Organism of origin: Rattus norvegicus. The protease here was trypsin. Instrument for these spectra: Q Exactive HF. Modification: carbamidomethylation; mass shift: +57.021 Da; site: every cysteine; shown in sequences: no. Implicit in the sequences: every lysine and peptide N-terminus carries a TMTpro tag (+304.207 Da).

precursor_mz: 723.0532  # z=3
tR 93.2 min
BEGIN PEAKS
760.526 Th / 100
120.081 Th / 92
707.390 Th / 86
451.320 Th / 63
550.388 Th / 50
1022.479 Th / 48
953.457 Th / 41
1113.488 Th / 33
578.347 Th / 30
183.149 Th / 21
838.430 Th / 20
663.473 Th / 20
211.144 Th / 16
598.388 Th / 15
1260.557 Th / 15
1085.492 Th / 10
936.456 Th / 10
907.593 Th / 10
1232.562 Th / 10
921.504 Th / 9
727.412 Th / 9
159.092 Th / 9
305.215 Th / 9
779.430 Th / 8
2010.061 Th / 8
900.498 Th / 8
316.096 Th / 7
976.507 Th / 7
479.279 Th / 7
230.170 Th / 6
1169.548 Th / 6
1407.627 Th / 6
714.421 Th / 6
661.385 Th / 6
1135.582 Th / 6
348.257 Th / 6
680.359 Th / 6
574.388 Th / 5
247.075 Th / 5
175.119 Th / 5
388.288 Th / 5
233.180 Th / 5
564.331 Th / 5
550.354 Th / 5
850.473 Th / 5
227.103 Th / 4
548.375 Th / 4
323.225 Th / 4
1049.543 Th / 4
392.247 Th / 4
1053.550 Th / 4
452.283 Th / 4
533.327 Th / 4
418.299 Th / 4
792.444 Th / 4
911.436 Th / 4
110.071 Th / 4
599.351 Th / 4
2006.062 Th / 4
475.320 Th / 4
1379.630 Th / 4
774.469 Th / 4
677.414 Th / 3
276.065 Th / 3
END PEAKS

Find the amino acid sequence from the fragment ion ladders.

The 3+ precursor ion, m/z 723.0532, has neutral mass 2166.138 Da.

y ions, from the C-terminus, starting at water plus a proton (19.018):
y1 451.320: +432.302 = K(+304.21)
y2 550.388: +99.068 = V
y3 663.473: +113.085 = L/I
y4 760.526: +97.053 = P
y5 907.593: +147.067 = F
The last y ion falls 1259.55 short of MH+, which corresponds to a stretch of undetermined residues

Stepping through the b ions from the N-terminus, beginning from a proton (1.007):
b1 392.247: +391.240 = S with the terminal +304.21
b2 479.279: +87.032 = S
b3 578.347: +99.068 = V
b4 707.390: +129.043 = E
b5 838.430: +131.040 = M
b6 953.457: +115.027 = D
b7 1113.488: +160.031 = C(+57.02)
b8 1260.557: +147.069 = F
b9 1407.627: +147.070 = F

Assigned peptide SSVEMDCFFPLVK, theoretical mass 2166.135 Da. Caveat: nothing in these steps tells L from I.

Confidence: 99%
Matched peaks:
  760.526 y4
  120.081 imm. F
  707.390 b4
  451.320 y1
  550.388 y2
  953.457 b6
  1113.488 b7
  578.347 b3
  183.149 internal PL-CO
  838.430 b5
  663.473 y3
  211.144 internal PL
  1260.557 b8
  1085.492 a7
  907.593 y5
  1232.562 a8
  305.215 cleaved tag
  479.279 b2
  1407.627 b9
  247.075 internal MD
  550.354 a3
  392.247 b1
  1379.630 a9
  276.065 internal DC